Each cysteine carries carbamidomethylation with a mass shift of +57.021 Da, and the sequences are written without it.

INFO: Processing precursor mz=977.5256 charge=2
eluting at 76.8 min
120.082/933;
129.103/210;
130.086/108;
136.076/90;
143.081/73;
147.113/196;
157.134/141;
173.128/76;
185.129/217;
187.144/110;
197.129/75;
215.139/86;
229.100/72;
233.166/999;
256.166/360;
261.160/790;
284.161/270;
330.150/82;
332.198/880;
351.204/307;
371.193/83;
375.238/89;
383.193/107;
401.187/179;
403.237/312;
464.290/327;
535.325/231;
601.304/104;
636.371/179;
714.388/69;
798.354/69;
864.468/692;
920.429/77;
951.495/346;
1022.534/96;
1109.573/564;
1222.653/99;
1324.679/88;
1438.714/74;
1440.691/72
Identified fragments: 147.113 (y1); 351.204 (y3); 464.290 (y4); 535.325 (y5); 636.371 (y6); 864.468 (y8); 951.495 (y9); 1022.534 (y10); 1109.573 (y11); 1222.653 (y12); 1438.714 (y14); 261.160 (b2); 332.198 (b3); 403.237 (b4); 129.103 (y1-18); 130.086 (y1-17); 714.388 (b7-18); 233.166 (a2); 375.238 (a4); 143.081 (internal-AA); 157.134 (internal-IA-28); 185.129 (internal-IA); 187.144 (internal-TI-28); 197.129 (internal-TI-18); 215.139 (internal-TI); 229.100 (internal-PM); 256.166 (internal-IAA); 330.150 (internal-PMT); 371.193 (internal-AALD); 401.187 (internal-PMTA); 120.082 (imm(F))
Suggested sequence: FIAALDTISASPMTALGFK
Certainty: confident
Not ruled out: none
Molecular formula: C90H144N20O26S | Calculated monoisotopic mass: 1953.0281 Da | Mass error: +4.4 ppm | Bond coverage: 14 of 18 | Stretches of unproven order: F1-I2, D6-T7, P12-M13, G17-F18

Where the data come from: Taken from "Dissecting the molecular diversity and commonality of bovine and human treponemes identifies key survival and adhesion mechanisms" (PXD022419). Sample details: material: cell pellet. Proteolysis was carried out with trypsin. The peptides were measured on Q Exactive.